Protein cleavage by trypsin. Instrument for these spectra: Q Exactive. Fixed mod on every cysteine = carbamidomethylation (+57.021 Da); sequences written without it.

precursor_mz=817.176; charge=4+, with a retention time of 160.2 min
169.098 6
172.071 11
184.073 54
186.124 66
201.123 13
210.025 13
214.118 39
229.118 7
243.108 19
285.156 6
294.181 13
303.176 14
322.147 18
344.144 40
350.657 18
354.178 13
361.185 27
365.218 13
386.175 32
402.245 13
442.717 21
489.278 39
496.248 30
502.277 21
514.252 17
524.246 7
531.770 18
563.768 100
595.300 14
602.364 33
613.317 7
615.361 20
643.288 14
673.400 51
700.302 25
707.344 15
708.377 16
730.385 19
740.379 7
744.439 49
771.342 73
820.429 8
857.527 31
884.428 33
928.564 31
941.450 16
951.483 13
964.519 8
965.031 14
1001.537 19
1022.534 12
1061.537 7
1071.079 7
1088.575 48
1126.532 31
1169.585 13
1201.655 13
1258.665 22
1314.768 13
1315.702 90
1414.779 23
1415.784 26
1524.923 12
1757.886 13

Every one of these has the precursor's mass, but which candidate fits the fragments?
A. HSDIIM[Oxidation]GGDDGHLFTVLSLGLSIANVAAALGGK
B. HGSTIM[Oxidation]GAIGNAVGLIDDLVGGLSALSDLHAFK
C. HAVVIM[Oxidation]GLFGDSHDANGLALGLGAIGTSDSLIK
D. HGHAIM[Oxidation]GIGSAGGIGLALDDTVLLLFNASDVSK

B, peptide HGSTIM[Oxidation]GAIGNAVGLIDDLVGGLSALSDLHAFK.

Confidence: 0.99
Fragment annotation: 172.071 (int GN) | 201.123 (int LS) | 214.118 (int VGG) | 229.118 (int ID) | 243.108 (int GNA) | 285.156 (int IGN) | 294.181 (y2) | 322.147 (b6 2+) | 344.144 (int IDD) | 350.657 (b7 2+) | 365.218 (y3) | 386.175 (b8 2+) | 442.717 (b9 2+) | 496.248 (b5) | 502.277 (y4) | 563.768 (b12 2+) | 615.361 (y5) | 643.288 (b6) | 700.302 (b7) | 707.344 (b8-CH4SO) | 730.385 (y6) | 771.342 (b8) | 820.429 (b9-CH4SO) | 884.428 (b9) | 941.450 (b10) | 1001.537 (y9) | 1088.575 (y10) | 1126.532 (b12) | 1201.655 (y11) | 1258.665 (y12) | 1315.702 (y13) | 1414.779 (y14) | 1415.784 (y14 isotope) | 1757.886 (y17)